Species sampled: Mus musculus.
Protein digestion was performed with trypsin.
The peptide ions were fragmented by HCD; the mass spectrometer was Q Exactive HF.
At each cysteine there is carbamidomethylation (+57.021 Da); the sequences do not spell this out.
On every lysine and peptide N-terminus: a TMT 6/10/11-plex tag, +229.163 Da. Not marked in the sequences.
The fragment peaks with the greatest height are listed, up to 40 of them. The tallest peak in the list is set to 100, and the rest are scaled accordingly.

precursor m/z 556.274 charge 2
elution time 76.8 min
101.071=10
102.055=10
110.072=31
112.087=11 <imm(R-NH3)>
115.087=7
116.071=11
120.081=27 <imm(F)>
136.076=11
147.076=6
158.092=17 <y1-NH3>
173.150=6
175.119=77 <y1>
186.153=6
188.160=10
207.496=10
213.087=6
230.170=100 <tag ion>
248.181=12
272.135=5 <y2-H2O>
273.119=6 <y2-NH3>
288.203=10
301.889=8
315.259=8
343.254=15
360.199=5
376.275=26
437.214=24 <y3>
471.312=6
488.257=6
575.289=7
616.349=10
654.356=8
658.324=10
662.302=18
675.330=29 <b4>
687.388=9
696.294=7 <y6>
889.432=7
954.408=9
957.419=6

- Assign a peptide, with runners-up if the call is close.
  1) WGSDFDR | 0.90

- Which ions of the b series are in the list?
  b4.

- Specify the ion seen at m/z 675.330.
  What appears at m/z 675.330 is b4, namely the first 4 residues (WGSD), charge 1+.

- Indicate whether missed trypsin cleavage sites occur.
  No.